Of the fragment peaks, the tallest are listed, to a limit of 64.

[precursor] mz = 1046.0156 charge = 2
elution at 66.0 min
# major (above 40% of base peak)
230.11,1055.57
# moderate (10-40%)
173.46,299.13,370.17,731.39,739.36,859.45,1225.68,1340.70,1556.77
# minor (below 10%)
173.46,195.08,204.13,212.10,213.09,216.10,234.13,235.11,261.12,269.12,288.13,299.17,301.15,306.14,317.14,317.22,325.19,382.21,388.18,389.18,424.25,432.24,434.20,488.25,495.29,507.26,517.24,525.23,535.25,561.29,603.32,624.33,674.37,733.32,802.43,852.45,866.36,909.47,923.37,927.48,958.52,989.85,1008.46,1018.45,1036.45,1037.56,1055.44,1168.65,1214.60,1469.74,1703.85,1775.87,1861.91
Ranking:
- TQSAFSEDGLPVGAGLEDLGK, 99%
Mods: none
Mass error: -0.1 ppm
Share of listed intensity explained: 83%
Bonds covered: 18 of 20
Neutral mass: 2090.017 Da
Residues the ladder does not order: T1-Q2, G20-K21
Matched peaks:
y2	204.13
y3	317.22
y4	432.24
y5	561.29
y6	674.37
y7	731.39
y8	802.43
y9	859.45
y10	958.52
y11	1055.57
y12	1168.65
y13	1225.68
y14	1340.70
y15	1469.74
y16	1556.77
y17	1703.85
y19	1861.91
b2	230.11
b3	317.14
b4	388.18
b5	535.25
b8	866.36
b9	923.37
b10	1036.45
y11-H2O	1037.56
b2-H2O	212.10
b2-NH3	213.09
b3-H2O	299.13
b4-H2O	370.17
b5-H2O	517.24
b7-H2O	733.32
b10-H2O	1018.45
a5	507.26
a10	1008.46
internal QS	216.10
internal FS	235.11
internal SAF-H2O	288.13
internal GAGL	299.17
internal SAF	306.14
internal PVGA	325.19
internal PVGAG	382.21
internal QSAF	434.20
internal PVGAGL	495.29

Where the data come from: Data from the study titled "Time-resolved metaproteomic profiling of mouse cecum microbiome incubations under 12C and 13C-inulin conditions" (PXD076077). Cecal microbial cells incubated anaerobically at 37 °C in 10-fold diluted Gifu medium with 4 g/l inulin or U-13C-inulin; proteins trypsin-digested; label-free DDA LC-MS/MS on Orbitrap Fusion. The peptides result from digestion with trypsin. Fragment spectra were generated by HCD and measured on Orbitrap Fusion.